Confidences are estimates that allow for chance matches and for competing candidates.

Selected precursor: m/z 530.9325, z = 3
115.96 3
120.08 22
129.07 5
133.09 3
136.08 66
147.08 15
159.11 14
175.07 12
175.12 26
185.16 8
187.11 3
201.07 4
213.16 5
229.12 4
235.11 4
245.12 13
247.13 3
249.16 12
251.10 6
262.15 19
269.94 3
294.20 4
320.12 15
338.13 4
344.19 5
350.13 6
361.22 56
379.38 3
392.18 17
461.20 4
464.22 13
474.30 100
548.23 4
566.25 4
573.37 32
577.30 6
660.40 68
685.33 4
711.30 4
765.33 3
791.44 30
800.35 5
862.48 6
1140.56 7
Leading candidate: SSYLDYAMSVIVSR (very strong, 99%)
PTMs: none
Elemental formula: C70H111N17O23S
Theoretical neutral mass: 1589.7759 Da
Precursor error: -0.2 ppm
Intensity explained: 84%
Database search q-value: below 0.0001
Protein match: DNA gyrase subunit A (gyrA, A1B8T7)
Organism: Paracoccus denitrificans
Order not shown by the fragments: L4-D5
Labelled peaks:
m/z 136.08: imm(Y)
m/z 147.08: a2
m/z 159.11: int. SV-CO
m/z 175.07: b2
m/z 175.12: y1
m/z 185.16: int. VI-CO
m/z 187.11: int. SV
m/z 213.16: int. VI
m/z 229.12: int. LD
m/z 235.11: int. YA
m/z 245.12: y2-NH3
m/z 251.10: int. SY
m/z 262.15: y2
m/z 320.12: b3-H2O
m/z 338.13: b3
m/z 344.19: y3-NH3
m/z 350.13: int. DYA
m/z 361.22: y3
m/z 392.18: int. YLD
m/z 474.30: y4
m/z 548.23: b5-H2O
m/z 566.25: b5
m/z 573.37: y5
m/z 660.40: y6
m/z 711.30: b6-H2O
m/z 791.44: y7
m/z 800.35: b7
m/z 862.48: y8

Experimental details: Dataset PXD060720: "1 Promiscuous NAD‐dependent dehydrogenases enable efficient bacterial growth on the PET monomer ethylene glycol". Source species: Paracoccus denitrificans SD1. Experimental condition: material: cells. The peptides come from proteins digested with trypsin. MS2 spectra: HCD, acquired on Orbitrap Exploris 480.